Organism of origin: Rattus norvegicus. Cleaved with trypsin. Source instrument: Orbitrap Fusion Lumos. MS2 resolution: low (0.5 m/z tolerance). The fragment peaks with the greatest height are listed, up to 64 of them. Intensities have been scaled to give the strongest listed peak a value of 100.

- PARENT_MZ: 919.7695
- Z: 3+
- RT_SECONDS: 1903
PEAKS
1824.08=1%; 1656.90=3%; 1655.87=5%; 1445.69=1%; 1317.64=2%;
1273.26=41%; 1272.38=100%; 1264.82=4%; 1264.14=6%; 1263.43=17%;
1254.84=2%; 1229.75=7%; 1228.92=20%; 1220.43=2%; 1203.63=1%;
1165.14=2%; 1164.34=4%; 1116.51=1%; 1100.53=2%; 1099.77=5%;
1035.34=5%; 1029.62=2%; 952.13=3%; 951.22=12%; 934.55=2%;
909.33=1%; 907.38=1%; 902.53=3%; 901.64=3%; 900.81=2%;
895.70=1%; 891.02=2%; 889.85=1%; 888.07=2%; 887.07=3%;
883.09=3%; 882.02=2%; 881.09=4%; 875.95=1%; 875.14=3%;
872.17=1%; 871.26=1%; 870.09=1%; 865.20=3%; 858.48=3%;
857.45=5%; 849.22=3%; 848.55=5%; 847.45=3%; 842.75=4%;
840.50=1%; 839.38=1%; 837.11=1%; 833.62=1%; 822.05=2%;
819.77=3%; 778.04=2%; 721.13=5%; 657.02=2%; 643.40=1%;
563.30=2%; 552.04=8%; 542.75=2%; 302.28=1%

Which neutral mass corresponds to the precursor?
By the relation M = (m/z − 1.00728) × 3, M is 2756.287 Da.

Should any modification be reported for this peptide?
The answer is no.

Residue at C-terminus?
Residue: valine (V).

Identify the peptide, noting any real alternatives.
KTMKETQSPAPLQNSSGDPAEEESPV (99%)

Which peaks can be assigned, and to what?
- 552.04: b10++
- 657.02: b12++
- 721.13: b13++
- 778.04: b14++
- 847.45: b7
- 848.55: b24+++
- 857.45: y8
- 858.48: y8 13C
- 865.20: b16++
- 951.22: b18++
- 1035.34: b20++
- 1099.77: b21++
- 1164.34: b22++
- 1228.92: b23++
- 1263.43: b24-H2O++ or b24-NH3++
- 1264.82: y24++
- 1272.38: b24++
- 1317.64: y13
- 1445.69: y14
- 1655.87: y16
- 1656.90: y16 13C